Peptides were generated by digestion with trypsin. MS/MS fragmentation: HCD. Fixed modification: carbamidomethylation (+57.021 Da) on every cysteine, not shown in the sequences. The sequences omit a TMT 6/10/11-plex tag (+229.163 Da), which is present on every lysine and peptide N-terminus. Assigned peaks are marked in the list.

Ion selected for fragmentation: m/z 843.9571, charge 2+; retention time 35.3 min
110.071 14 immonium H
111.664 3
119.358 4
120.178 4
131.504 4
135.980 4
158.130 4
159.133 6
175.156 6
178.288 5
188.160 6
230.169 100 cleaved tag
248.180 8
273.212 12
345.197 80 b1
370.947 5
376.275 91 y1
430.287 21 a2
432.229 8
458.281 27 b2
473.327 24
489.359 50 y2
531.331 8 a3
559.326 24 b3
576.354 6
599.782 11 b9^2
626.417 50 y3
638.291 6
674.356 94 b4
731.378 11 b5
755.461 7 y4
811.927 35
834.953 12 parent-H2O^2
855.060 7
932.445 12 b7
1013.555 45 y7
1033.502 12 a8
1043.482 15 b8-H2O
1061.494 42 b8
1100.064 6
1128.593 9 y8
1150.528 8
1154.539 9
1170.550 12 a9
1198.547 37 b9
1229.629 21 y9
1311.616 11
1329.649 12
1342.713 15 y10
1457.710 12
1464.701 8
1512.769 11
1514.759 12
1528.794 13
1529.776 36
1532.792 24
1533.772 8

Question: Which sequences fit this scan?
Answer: DITDGNSEHLK
Chance of being right: 0.99

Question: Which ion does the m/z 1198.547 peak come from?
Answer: m/z 1198.547 = b9; the first 9 residues (DITDGNSEH), charge 1+.

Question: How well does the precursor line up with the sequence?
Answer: m/z (calc) = 843.9568; error = +0.4 ppm.

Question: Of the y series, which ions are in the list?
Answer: y1, y2, y3, y4, y7, y8, y9 and y10.

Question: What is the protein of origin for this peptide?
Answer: Vesicular integral-membrane protein VIP36 (LMAN2, Q12907, Homo sapiens), residues 45 to 55 (not unique: other genes encoding it, 2).